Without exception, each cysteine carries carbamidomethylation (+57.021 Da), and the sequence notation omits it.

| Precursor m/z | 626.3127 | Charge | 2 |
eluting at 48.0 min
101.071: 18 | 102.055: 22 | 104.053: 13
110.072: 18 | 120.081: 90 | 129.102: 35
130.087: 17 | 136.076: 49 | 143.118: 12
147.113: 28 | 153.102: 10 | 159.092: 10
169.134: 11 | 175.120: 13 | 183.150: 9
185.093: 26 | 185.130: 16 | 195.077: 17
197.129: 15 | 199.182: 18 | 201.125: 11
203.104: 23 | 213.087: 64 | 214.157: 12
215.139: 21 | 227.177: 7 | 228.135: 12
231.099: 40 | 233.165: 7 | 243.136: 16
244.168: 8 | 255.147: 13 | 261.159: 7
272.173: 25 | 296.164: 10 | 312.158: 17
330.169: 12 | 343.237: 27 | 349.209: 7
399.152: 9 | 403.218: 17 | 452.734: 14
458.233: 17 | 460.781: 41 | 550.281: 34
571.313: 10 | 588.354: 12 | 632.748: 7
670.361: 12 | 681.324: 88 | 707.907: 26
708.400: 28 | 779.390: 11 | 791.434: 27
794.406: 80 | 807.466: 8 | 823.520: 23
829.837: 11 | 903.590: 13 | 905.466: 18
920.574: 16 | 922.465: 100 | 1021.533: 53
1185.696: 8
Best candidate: [Acetyl]-STVQLMFMPR
Confidence in the match: 99%
Runners-up: n/a
PTMs: acetylation on the N-terminus; Elemental formula: C55H90N14O15S2; Theoretical neutral mass: 1250.6152 Da; Error: -3.4 ppm; Intensity explained: 53%; Bonds covered: 8 of 9
Peak identities: 101.07 (immonium Q), 102.06 (a1), 104.05 (immonium M), 120.08 (immonium F), 175.12 (y1), 201.13 (internal TV), 203.10 (a2), 213.09 (b2-H2O), 228.14 (internal VQ), 231.10 (b2), 255.15 (y2-NH3), 272.17 (y2), 312.16 (b3-H2O), 330.17 (b3), 403.22 (y3), 458.23 (b4), 550.28 (y4), 571.31 (b5), 681.32 (y5), 794.41 (y6), 922.47 (y7), 1021.53 (y8)

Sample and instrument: The sample comes from Homo sapiens. Protein digestion was performed with trypsin. The fragmentation method was HCD.